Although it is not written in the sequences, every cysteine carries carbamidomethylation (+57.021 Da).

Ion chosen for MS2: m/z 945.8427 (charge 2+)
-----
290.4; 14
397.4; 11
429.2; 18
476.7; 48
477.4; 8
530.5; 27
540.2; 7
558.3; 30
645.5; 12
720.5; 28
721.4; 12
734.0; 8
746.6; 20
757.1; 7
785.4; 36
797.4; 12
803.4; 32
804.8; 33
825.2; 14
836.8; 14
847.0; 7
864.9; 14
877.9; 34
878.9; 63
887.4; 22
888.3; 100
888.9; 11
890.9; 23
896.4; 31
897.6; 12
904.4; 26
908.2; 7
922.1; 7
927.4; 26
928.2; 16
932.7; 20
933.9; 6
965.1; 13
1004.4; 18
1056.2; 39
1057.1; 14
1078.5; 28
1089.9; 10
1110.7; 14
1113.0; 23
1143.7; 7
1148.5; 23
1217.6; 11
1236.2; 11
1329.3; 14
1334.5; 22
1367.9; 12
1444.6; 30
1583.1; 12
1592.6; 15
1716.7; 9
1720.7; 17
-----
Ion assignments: b9+ at 1056.2; b5+ at 558.3; y6+ at 720.5; y10-H3PO4+ at 1148.5; y15-H2O++ at 887.4; b4+ at 429.2; y14+ at 1720.7; b9+ isotope at 1057.1; y2+ at 290.4; y6+ isotope at 721.4; b6+ at 645.5; b15+ at 1716.7
Candidate: VAEEESS[Phospho]EDDEDSVDR
P(correct): 70%
Next best: VAEEES[Phospho]SEDDEDSVDR, 20%; VAEEESSEDDEDS[Phospho]VDR, 10%
The doubt is over which residue is modified.
Protein: GTP-binding protein ERG (ERG, O82653); Taxon: Arabidopsis thaliana

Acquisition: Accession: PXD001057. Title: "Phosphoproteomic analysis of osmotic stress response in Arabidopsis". Source species: Arabidopsis thaliana. The sample: strain: Columbia-0; genotype: wild type; time: 10 d growth, 5 min treatment; medium: modified Murashige and Skoog liquid medium with 1% sucrose; extract: soluble fraction, phosphopeptides enriched by TiO2; fraction: SCX fraction 4. Mass spectrometer: LTQ Orbitrap. MS2 resolution: low (0.5 m/z tolerance).